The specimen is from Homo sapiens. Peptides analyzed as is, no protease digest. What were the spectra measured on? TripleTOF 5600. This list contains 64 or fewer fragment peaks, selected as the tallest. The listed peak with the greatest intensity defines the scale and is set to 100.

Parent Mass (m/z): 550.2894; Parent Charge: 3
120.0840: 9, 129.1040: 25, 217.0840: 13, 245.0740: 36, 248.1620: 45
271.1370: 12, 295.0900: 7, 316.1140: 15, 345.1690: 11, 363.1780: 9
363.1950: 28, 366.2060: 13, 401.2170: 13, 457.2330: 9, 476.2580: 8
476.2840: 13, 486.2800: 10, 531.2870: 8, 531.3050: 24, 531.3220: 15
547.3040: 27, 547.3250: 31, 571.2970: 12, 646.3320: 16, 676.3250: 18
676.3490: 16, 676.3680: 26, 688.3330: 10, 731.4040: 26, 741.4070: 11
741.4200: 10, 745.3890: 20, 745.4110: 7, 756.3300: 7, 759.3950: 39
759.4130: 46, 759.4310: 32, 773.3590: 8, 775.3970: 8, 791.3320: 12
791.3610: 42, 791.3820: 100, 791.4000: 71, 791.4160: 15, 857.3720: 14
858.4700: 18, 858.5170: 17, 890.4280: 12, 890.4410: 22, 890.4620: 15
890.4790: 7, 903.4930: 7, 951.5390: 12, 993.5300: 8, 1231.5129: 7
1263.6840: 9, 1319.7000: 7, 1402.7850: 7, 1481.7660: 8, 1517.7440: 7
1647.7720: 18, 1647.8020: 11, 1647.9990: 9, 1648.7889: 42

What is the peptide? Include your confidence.
VEKMTGLVDEAIDTK
Confidence in the match: secure, 99%

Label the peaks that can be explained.
129.1040,y1-H2O
248.1620,y2
316.1140,internal-DEA
345.1690,y3-H2O
363.1950,y3
457.2330,internal-LVDE
476.2840,y4
547.3040,y5
571.2970,b5-H2O
646.3320,b6
676.3490,y6
741.4070,b7-H2O
759.4130,b7
773.3590,y7-H2O
775.3970,y14^2
791.3820,y7
858.4700,b8
890.4410,y8
1402.7850,y13-H2O

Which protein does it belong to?
Vinculin (VCL, P18206), residues 706 to 720.

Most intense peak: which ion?
m/z 791.3820 is assigned as y7, that is, the last 7 residues (DEAIDTK), charge 1+.

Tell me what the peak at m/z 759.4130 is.
The m/z 759.4130 peak is b7, meaning the first 7 residues (VEKMTGL), charge 1+.

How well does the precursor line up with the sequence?
The calculated m/z equals 550.2869; accordingly, the error equals +4.5 ppm.